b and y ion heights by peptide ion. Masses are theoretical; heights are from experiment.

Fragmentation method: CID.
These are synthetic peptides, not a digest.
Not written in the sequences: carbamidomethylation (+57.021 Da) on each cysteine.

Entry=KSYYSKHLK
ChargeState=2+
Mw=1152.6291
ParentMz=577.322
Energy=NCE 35
Mass      int (%)   Ion
=============================
216.134   4         b2
260.197   10        y2
379.198   10        b3
397.256   20        y3
469.758   8         y7^2
504.269   55        b8^2
513.274   100       y8^2
525.351   8         y4
542.261   10        b4
612.383   12        y5
629.293   6         b5
757.388   27        b6
775.446   18        y6
894.447   6         b7
938.509   25        y7
1007.531  35        b8
1025.542  59        y8
END

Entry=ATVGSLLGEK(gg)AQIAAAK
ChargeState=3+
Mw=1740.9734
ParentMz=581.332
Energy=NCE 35
Mass      int (%)   Ion
=============================
173.092   2         b2
289.187   1         y3
360.224   2         y4
457.775   6         y8^2
473.308   3         y5
522.296   2         y9^2
529.298   1         b6
535.796   2         b10^2
550.807   18        y10^2
601.367   4         y6
607.349   6         y11^2
642.382   2         b7
663.891   4         y12^2
672.404   5         y7
691.886   1         b13^2
707.407   5         y13^2
727.404   2         b14^2
735.917   40        y14^2
785.452   100       y15^2
828.446   1         b9
835.975   2         y16^2
END

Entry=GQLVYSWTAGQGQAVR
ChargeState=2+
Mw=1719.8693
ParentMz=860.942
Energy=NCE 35
Mass      int (%)   Ion
=============================
274.187   4         y2
299.171   13        b3
345.224   15        y3
398.240   12        b4
473.283   9         y4
530.305   56        y5
537.278   5         y10^2
561.303   14        b5
580.794   1         y11^2
648.335   16        b6
658.363   22        y6
662.326   6         y12^2
711.860   4         y13^2
715.385   100       y7
768.402   12        y14^2
786.422   62        y8
834.414   26        b7
887.469   77        y9
935.462   16        b8
1006.499  29        b9
1063.521  9         b10
1073.549  42        y10
1160.581  69        y11
1191.579  26        b11
1248.601  7         b12
1323.644  68        y12
1376.659  15        b13
1422.712  11        y13
1447.696  7         b14
1535.797  2         y14
1546.765  19        b15
END

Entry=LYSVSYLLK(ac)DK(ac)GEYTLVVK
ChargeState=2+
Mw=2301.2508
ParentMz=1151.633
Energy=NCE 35
Mass      int (%)   Ion
=============================
345.250   15        y3
364.187   5         b3
458.334   9         y4
463.255   2         b4
539.811   2         y9^2
550.287   12        b5
555.316   6         b9^2
559.381   13        y5
597.324   3         y10^2
612.829   8         b10^2
697.882   11        b11^2
713.350   3         b6
722.445   22        y6
726.393   11        b12^2
795.461   8         y13^2
826.435   13        b7
851.487   19        y7
872.446   9         b14^2
908.509   66        y8
920.509   24        y15^2
922.969   22        b15^2
939.519   19        b8
970.043   19        y16^2
979.511   13        b16^2
1013.559  9         y17^2
1029.046  11        b17^2
1078.614  67        y9
1095.091  31        y18^2
1109.624  29        b9
1193.641  100       y10
1224.651  17        b10
1363.747  79        y11
1394.757  23        b11
1451.778  3         b12
1476.831  57        y12
1580.821  15        b13
1589.915  41        y13
1743.884  24        b14
1752.978  11        y14
1840.010  12        y15
1958.016  8         b16
END

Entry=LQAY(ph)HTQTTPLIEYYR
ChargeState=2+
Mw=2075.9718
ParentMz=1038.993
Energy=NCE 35
Mass      int (%)   Ion
=============================
313.187   1         b3
338.182   2         y2
501.246   18        y3
556.217   6         b4
562.742   1         b9^2
611.269   1         b10^2
630.288   35        y4
693.276   12        b5
743.372   17        y5
761.388   7         y12^2
794.323   14        b6
856.456   4         y6
870.406   1         b14^2
882.903   11        y13^2
918.422   34        y14^2
922.382   16        b7
951.937   2         b15^2
953.509   100       y7
982.451   8         y15^2
1023.430  10        b8
1054.557  25        y8
1124.477  13        b9
1155.604  30        y9
1283.663  19        y10
1334.614  10        b11
1384.711  28        y11
1447.698  21        b12
1521.770  15        y12
1576.741  11        b13
1739.804  3         b14
1764.799  1         y13
1835.836  3         y14
1902.867  4         b15
END

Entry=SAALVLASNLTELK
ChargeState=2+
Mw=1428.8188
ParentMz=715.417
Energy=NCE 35
Mass      int (%)   Ion
=============================
230.114   5         b3
260.197   39        y2
343.198   14        b4
389.239   44        y3
438.245   2         y8^2
442.266   35        b5
490.287   69        y4
494.787   1         y9^2
544.322   2         y10^2
555.350   37        b6
600.864   8         y11^2
603.371   17        y5
626.387   45        b7
636.382   6         y12^2
671.901   10        y13^2
804.446   96        y7
827.462   10        b9
875.483   91        y8
940.546   63        b10
988.567   100       y9
1041.594  67        b11
1087.636  29        y10
1170.636  63        b12
1200.720  3         y11
1283.721  50        b13
END